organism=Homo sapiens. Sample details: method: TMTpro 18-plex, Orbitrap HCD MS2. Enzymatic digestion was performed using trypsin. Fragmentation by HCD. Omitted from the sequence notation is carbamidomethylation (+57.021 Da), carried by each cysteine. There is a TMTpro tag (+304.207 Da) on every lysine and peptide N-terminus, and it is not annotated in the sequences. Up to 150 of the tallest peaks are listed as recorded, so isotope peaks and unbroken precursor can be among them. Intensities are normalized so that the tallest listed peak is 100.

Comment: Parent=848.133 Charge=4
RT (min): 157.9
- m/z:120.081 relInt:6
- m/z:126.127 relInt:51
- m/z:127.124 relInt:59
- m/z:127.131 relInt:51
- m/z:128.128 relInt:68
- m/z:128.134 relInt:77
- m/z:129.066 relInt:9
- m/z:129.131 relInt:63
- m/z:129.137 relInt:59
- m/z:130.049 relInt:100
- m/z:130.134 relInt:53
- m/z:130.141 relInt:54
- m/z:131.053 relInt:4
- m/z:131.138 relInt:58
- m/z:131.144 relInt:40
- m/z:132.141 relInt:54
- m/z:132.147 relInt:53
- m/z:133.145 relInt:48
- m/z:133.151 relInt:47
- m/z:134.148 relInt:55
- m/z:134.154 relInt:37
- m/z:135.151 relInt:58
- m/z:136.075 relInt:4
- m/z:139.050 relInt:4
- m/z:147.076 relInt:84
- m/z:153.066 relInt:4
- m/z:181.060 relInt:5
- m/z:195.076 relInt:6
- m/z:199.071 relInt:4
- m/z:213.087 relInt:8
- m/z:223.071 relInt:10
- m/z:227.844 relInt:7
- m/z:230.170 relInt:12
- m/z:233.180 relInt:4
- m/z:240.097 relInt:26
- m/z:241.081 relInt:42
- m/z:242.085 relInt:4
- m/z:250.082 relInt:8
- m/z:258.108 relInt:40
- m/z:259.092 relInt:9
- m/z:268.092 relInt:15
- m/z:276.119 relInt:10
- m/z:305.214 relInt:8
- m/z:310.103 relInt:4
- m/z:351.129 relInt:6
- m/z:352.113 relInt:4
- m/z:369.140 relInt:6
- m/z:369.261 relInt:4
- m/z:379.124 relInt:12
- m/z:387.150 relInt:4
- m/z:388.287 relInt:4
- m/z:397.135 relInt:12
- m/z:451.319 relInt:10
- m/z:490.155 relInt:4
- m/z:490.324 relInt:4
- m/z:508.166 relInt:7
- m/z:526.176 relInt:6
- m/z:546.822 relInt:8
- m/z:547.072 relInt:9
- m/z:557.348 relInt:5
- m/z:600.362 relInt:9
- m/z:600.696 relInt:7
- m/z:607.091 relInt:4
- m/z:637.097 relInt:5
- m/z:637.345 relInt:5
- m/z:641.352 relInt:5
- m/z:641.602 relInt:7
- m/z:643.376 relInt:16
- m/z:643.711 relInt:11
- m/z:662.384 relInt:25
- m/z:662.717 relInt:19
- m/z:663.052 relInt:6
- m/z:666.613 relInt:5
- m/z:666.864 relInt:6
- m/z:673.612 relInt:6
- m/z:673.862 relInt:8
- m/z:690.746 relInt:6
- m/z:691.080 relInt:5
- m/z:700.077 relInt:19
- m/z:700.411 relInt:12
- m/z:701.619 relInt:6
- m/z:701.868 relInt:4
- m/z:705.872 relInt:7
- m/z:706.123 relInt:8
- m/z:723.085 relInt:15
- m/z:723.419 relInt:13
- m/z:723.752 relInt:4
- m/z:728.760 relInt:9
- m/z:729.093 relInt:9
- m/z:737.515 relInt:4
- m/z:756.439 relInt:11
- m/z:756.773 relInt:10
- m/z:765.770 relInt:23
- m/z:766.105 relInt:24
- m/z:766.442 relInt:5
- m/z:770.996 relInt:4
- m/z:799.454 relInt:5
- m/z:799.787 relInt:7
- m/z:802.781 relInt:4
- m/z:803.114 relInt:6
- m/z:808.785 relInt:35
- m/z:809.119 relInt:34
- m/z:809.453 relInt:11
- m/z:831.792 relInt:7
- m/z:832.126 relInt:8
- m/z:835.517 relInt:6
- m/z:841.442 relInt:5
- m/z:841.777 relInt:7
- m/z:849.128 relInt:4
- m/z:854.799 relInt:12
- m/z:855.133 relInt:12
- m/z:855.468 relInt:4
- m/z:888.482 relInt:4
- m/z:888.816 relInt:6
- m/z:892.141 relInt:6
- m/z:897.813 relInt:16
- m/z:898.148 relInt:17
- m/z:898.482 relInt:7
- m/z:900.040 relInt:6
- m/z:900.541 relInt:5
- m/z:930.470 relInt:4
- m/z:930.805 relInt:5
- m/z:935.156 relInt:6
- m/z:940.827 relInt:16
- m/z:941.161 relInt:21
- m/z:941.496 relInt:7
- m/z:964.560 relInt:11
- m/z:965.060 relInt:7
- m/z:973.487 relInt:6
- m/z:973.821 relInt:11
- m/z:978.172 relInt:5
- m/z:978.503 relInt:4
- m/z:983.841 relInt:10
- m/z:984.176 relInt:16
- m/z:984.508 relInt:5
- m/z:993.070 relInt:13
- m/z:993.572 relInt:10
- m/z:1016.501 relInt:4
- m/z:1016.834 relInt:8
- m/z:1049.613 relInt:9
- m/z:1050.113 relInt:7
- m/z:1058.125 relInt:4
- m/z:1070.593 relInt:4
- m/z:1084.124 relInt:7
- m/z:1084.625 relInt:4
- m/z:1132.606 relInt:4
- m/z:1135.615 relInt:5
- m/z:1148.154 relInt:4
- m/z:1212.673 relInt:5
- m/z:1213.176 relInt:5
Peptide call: KLEKEEEEGIS[+79.9663]QES[+79.9663]S[+79.9663]EEEQ
How sure: firm, 98%
Modified residues: phosphorylation on S11, phosphorylation on S14 and phosphorylation on S15 | Molecular formula: C114[13C]21H223N26[15N]6O61P3 | Matched intensity: 60% | Bond coverage: 11 of 18 | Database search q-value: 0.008 | Protein: High mobility group protein HMG-I/HMG-Y (HMGA1, P17096) | Organism: Homo sapiens | Precursor neutral mass: 3388.503 Da
Assignments: 126.127 is reporter ion, 127.124 is reporter ion, 127.131 is reporter ion, 128.128 is reporter ion, 128.134 is reporter ion, 129.066 is y(1)-H2O, 129.131 is reporter ion, 129.137 is reporter ion, 130.134 is reporter ion, 130.141 is reporter ion, 131.138 is reporter ion, 131.144 is reporter ion, 132.141 is reporter ion, 132.147 is reporter ion, 133.145 is reporter ion, 133.151 is reporter ion, 134.148 is reporter ion, 134.154 is reporter ion, 135.151 is reporter ion, 147.076 is y(1), 258.108 is y(2)-H2O, 259.092 is y(2)-NH3, 276.119 is y(2), 305.214 is tag ion, 369.261 is b(1)^2, 387.150 is y(3)-H2O, 490.324 is b(3)^2, 557.348 is b(6)^3, 600.362 is b(7)^3, 600.696 is b(7)^3 M+1, 643.376 is b(8)^3, 643.711 is b(8)^3 M+1, 662.384 is b(9)^3, 662.717 is b(9)^3 M+1, 663.052 is b(9)^3 M+2, 700.077 is b(10)^3, 700.411 is b(10)^3 M+1, 737.515 is b(1), 770.996 is b(5)^2, 835.517 is b(6)^2, 841.442 is b(13)^3, 841.777 is b(13)^3 M+1, 900.040 is b(7)^2, 900.541 is b(7)^2 M+1, 964.560 is b(8)^2, 965.060 is b(8)^2 M+1, 993.070 is b(9)^2, 993.572 is b(9)^2 M+1, 1049.613 is b(10)^2, 1050.113 is b(10)^2 M+1, 1084.124 is b(11)-H3PO4^2, 1084.625 is b(11)-H3PO4^2 M+1, 1148.154 is b(12)-H3PO4^2, 1212.673 is b(13)-H3PO4^2, 1213.176 is b(13)-H3PO4^2 M+1